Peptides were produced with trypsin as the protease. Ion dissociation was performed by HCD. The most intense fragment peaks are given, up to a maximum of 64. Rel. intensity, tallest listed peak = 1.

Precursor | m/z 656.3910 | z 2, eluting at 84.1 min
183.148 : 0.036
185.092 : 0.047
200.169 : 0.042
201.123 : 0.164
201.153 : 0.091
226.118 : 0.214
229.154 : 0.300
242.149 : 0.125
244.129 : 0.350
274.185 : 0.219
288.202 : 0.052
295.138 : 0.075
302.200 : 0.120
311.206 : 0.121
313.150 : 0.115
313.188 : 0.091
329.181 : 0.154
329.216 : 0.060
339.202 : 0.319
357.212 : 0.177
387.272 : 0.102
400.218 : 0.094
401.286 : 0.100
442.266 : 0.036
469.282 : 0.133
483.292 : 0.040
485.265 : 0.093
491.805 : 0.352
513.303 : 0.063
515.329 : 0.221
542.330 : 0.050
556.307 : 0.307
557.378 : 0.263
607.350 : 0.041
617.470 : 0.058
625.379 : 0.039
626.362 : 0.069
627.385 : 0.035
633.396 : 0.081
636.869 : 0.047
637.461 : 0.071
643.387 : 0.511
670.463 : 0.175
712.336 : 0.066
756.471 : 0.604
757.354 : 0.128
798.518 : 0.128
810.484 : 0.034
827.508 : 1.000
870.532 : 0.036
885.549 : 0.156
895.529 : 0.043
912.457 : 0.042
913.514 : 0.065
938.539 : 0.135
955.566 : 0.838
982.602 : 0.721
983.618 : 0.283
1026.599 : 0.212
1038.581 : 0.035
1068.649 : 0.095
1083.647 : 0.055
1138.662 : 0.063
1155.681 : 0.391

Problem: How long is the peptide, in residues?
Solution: Residue count: 11.

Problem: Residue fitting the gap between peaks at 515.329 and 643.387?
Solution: The separation is 128.058, consistent with glutamine (Q) at residue mass 128.059.

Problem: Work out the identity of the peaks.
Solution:
274.185  y2 +VR
387.272  y3 +L
515.329  y4 +Q
643.387  y5 +Q
756.471  y6 +I
827.508  y7 +A
955.566  y8 +Q
1068.649  y9 +L
1155.681  y10 +S
244.129  b2 +(+43.01)-IS
357.212  b3 +L
556.307  b5 +QA
626.362  y5-NH3
810.484  y7-NH3
938.539  y8-NH3
1138.662  y10-NH3
226.118  b2-H2O
339.202  b3-H2O
329.216  a3
201.123  internal SL
242.149  internal LQ
313.188  internal LQA
329.181  internal SLQ
400.218  internal SLQA
483.292  internal IQQL

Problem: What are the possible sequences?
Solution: (+43.01)-ISLQAIQQLVR (confidence 0.99)

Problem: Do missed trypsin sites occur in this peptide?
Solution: No missed sites.

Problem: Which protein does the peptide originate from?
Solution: Nuclear pore complex protein Nup155 (NUP155, O75694), residues 776 to 786.

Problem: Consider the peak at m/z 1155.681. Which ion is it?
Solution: The ion y10 accounts for m/z 1155.681: the last 10 residues (SLQAIQQLVR), charge 1+.